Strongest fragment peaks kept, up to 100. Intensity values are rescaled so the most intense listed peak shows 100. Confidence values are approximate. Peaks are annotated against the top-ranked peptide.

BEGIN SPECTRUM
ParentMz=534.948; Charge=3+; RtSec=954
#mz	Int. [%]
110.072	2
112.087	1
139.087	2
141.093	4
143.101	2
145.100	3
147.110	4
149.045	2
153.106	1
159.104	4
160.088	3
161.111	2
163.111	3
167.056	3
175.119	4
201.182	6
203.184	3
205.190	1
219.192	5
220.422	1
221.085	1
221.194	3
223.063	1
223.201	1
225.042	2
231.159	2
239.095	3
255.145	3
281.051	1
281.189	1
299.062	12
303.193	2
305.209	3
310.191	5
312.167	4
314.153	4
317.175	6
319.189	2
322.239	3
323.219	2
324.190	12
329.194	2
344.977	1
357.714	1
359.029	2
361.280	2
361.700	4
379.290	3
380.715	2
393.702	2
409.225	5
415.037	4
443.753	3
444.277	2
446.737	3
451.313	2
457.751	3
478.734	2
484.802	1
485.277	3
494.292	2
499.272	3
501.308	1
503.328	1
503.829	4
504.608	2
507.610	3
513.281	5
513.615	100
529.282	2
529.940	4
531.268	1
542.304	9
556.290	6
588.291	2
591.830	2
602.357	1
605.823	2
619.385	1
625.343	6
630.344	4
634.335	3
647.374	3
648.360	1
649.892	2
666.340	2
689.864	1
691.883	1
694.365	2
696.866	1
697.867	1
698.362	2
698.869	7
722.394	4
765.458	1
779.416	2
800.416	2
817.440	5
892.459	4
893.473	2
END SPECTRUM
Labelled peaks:
175.119 → y1 +R
329.194 → y3 +GP
485.277 → y5 +GV
542.304 → y6 +G
393.702 → y8^2 +PM[Oxidation]
478.734 → y10^2 +P[Oxidation]G
231.159 → b1^2 +[iTRAQ8plex]-R
647.374 → b3 +GE
324.190 → b3^2
380.715 → b4^2 +P[Oxidation]
817.440 → b5 +G
409.225 → b5^2
457.751 → b6^2 +P
531.268 → b7^2 +M[Oxidation]
588.291 → b9^2 +GG
666.340 → b11^2 +VG
255.145 → y2-NH3
312.167 → y3-NH3
625.343 → y7-CH4SO
722.394 → y8-CH4SO
361.700 → y8-CH4SO^2
779.416 → y9-CH4SO
892.459 → y10-CH4SO
446.737 → y10-CH4SO^2
501.308 → b2-NH3
630.344 → b3-NH3
800.416 → b5-NH3
619.385 → a3
513.615 → precursor-CH4SO^3
112.087 → imm. R-NH3
305.209 → tag ion
Plausible peptides:
  [iTRAQ8plex]-RGEP[Oxidation]GPM[Oxidation]GGVGPR (90%)
Modified residues: an iTRAQ 8-plex tag on the N-terminus, oxidation on P4 and oxidation on M7
Formula: C59[13C]7H111N22[15N]O21S
Calculated mass: 1601.8251 Da
Source protein: Putative collagen alpha-2(IV) chain-like (C7M84_013256, A0A3R7MSC2)
Residues: 137-149
Species: Penaeus vannamei
Neutral mass: 1601.822 Da
Residues whose order the peaks leave open: G2-E3

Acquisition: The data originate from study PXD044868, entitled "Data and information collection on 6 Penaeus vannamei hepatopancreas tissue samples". The origin of the sample is Penaeus vannamei. Sample conditions: material: hepatopancreas; treatment: white spot syndrome virus infection; time: 12 h post infection. Cleaved with trypsin. Source instrument: Q Exactive HF.